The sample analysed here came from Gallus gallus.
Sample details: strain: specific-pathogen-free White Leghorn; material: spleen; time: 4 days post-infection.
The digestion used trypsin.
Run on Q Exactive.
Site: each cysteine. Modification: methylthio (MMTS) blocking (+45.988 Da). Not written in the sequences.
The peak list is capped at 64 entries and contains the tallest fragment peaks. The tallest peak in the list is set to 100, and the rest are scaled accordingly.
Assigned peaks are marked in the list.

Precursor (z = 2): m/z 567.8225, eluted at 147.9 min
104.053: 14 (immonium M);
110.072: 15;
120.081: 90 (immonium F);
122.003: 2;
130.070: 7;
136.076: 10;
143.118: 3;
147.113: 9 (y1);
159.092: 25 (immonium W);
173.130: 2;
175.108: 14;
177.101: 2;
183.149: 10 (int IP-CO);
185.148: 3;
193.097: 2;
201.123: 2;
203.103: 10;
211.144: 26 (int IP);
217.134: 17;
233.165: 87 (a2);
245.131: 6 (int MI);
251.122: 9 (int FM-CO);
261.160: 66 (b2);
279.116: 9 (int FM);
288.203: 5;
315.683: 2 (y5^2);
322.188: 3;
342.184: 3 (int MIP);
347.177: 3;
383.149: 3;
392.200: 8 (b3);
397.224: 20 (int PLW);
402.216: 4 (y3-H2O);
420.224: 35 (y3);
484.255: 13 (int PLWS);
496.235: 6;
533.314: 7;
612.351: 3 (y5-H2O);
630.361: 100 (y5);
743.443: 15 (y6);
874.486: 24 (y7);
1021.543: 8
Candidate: IFMIPLWSK (confident, 99%)
Modified residues: none; Elemental formula: C57H87N11O11S; Calculated monoisotopic mass: 1133.6307 Da; Bond coverage: 5 of 8; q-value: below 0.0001; Residues whose order the peaks leave open: I1-F2, P5-L6, W7-S8